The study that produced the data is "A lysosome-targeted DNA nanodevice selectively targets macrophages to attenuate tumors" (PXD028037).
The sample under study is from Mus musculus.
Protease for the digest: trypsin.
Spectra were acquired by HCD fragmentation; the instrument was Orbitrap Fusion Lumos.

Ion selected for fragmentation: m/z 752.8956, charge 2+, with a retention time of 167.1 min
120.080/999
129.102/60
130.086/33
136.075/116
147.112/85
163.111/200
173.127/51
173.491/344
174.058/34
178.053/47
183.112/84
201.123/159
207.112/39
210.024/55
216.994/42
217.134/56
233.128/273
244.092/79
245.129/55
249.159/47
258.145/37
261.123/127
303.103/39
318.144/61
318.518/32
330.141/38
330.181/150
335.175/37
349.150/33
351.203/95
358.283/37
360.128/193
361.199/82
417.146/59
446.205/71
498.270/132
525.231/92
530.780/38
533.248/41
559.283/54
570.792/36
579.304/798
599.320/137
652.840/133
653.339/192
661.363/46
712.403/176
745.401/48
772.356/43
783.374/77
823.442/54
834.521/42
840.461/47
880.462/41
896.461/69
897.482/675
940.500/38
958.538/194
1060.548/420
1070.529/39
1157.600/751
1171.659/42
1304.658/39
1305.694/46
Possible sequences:
1. LSFPYGQLTFGFK	very strong, 99%
Mods: none; Formula: C75H105N15O18; Theoretical neutral mass: 1503.7762 Da; Error: +0.3 ppm; Matched intensity: 73%; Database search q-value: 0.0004; Protein: Macrosialin (Cd68, P31996); Residues: 186-198; Species: Mus musculus; Specificity: one end was not made by the enzyme; Residues whose order the peaks leave open: L1-S2, G11-F12
Matched peaks:
- 120.080: imm F
- 579.304: y10++
- 1157.600: y10
- 897.482: y8
- 1060.548: y9
- 233.128: internal-PY-CO
- 653.339: y11++ M+1
- 712.403: y6
- 201.123: b2
- 330.181: b3-H2O
- 599.320: y5
- 652.840: y11++
- 498.270: y4
- 261.123: internal-PY
- 136.075: imm Y
- 351.203: y3
- 147.112: y1
- 183.112: b2-H2O
- 446.205: internal-PYGQ
- 318.144: internal-PYG
- 129.102: y1-H2O
- 217.134: internal-FP-CO
- 245.129: internal-FP
- 559.283: internal-PYGQL
- 823.442: y7-NH3
- 173.127: a2
- 840.461: y7
- 880.462: y8-NH3
- 1304.658: y11
- 530.780: y9++
- 570.792: y10-NH3++
- 130.086: y1-NH3
- 349.150: internal-YGQ